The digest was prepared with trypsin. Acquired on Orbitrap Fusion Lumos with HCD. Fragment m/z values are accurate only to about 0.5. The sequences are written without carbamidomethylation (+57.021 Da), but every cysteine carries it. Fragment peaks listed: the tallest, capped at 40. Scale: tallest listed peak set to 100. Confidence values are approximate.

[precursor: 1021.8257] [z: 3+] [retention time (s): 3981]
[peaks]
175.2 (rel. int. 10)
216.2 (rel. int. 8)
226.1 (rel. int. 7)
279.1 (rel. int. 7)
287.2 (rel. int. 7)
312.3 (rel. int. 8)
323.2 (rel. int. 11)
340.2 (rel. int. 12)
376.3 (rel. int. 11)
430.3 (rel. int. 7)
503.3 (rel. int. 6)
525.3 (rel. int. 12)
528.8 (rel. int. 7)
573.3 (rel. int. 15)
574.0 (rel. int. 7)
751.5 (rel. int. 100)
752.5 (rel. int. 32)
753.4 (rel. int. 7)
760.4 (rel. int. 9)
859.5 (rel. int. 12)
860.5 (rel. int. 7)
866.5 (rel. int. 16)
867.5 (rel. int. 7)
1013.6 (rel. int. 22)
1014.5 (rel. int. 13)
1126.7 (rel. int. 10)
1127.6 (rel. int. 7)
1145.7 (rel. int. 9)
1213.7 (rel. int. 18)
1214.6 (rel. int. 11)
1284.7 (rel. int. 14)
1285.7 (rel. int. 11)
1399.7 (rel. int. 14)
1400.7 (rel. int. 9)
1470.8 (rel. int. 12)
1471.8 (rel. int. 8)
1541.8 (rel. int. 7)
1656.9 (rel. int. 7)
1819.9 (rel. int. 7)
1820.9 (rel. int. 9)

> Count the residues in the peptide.
It has 28 residues.

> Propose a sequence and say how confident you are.
NPQYSLGVSQAVYDAADASLFDPENVHR [confident, 99%]

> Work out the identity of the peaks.
y1: 175.2
b3-NH3: 323.2
b3: 340.2
y6^2: 376.3
b8^2: 430.3
b4: 503.3
y4: 525.3
b5-NH3 or b11^2: 573.3
y6: 751.5
y6 isotope: 752.5
b7: 760.4
b8: 859.5
b8 isotope: 860.5
y7: 866.5
y7 isotope: 867.5
y8: 1013.6
y8 isotope: 1014.5
y9: 1126.7
b11: 1145.7
y10: 1213.7
y10 isotope: 1214.6
y11: 1284.7
y11 isotope: 1285.7
y12: 1399.7
y12 isotope: 1400.7
y13: 1470.8
y13 isotope: 1471.8
y14: 1541.8
y15: 1656.9
y16: 1819.9
y16 isotope: 1820.9